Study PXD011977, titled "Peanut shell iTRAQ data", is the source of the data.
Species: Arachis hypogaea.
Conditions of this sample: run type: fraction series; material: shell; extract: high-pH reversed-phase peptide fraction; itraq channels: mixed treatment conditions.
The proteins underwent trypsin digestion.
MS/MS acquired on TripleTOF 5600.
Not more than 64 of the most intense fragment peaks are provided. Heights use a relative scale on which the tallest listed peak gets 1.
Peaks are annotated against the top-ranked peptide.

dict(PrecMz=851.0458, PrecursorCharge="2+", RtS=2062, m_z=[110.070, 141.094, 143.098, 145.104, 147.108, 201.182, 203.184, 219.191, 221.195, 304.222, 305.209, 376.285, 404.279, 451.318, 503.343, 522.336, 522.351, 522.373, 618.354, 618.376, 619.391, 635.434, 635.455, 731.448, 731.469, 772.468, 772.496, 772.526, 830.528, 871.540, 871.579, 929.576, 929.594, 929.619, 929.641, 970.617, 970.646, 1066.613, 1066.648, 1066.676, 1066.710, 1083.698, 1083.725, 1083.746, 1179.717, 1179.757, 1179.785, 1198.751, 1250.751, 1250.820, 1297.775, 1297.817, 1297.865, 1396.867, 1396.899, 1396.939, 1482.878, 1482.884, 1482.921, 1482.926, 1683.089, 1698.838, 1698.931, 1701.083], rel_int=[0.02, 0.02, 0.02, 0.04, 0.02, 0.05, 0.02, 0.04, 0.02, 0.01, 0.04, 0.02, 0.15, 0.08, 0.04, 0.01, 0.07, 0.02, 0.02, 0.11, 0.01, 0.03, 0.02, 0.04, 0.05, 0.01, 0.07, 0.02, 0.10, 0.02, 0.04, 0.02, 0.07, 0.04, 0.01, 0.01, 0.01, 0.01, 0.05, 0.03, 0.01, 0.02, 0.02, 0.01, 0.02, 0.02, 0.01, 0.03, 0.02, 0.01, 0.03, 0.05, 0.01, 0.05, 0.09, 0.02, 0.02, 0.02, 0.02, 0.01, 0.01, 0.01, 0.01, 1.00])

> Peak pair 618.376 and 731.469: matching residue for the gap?
The match is leucine or isoleucine (L/I): gap 113.093, residue mass 113.084.

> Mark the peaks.
1701.083 is precursor, 404.279 is b1, 618.376 is b3, 830.528 is b5, 451.318 is y1, 929.594 is b6, 772.496 is y4, 522.351 is y2, 1297.817 is y9, 731.469 is b4, 1066.648 is b7, 503.343 is b2, 871.579 is y5, 635.434 is y3, 1198.751 is y8, 1066.676 is y7-NH3, 376.285 is a1, 110.070 is imm. H, 1083.725 is y7, 1179.757 is b8, 970.646 is y6

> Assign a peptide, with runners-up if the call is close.
[iTRAQ8plex]-VVDLVVHIAK[iTRAQ8plex]
Est. probability: 99%

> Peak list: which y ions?
y1, y2, y3, y4, y5, y6, y7, y8 and y9.